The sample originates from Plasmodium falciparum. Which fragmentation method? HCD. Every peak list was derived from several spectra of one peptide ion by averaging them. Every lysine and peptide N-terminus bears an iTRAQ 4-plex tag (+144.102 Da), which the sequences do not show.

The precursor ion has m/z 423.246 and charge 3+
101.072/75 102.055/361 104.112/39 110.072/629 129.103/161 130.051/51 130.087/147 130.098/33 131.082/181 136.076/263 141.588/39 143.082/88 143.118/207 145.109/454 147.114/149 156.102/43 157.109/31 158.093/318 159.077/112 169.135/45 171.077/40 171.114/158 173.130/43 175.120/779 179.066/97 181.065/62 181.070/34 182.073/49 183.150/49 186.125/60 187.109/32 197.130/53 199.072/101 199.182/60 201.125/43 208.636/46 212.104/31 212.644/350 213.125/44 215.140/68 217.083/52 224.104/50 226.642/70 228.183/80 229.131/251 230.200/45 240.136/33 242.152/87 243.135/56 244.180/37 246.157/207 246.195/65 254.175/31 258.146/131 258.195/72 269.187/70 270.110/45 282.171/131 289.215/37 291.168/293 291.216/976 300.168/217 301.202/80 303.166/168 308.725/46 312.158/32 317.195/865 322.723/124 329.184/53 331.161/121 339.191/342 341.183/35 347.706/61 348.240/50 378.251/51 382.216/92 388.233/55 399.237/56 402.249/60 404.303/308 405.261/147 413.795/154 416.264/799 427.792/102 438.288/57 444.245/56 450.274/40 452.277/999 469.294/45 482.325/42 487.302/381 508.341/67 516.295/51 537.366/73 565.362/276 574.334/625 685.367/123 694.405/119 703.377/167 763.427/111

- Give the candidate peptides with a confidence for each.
  HGLLESAVAAR (prob. 99%)

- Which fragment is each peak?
  175.120 = y1, 246.157 = y2, 317.195 = y3, 416.264 = y4, 208.636 = y4(2+), 487.302 = y5, 574.334 = y6, 703.377 = y7, 282.171 = b1, 141.588 = b1(2+), 339.191 = b2, 452.277 = b3, 226.642 = b3(2+), 565.362 = b4, 694.405 = b5, 347.706 = b5(2+), 157.109 = y1-H2O, 158.093 = y1-NH3, 229.131 = y2-NH3, 300.168 = y3-NH3, 399.237 = y4-NH3, 685.367 = y7-H2O, 763.427 = b6-H2O, 382.216 = b6-H2O(2+), 254.175 = a1, 537.366 = a4, 131.082 = SA-CO internal, 143.082 = AA internal, 143.118 = GL-CO internal, 159.077 = SA internal, 171.114 = GL internal, 199.072 = ES-H2O internal, 215.140 = LE-CO internal, 217.083 = ES internal, 240.136 = SAV-H2O internal, 242.152 = AVA internal, 243.135 = LE internal, 258.146 = SAV internal, 329.184 = SAVA internal, 102.055 = imm E, 110.072 = imm H, 145.109 = tag ion

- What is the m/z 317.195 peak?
  m/z 317.195 = y3; the last 3 residues (AAR), charge 1+.

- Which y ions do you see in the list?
  y1, y2, y3, y4, y5, y6 and y7.

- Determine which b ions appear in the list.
  b1, b2, b3, b4 and b5.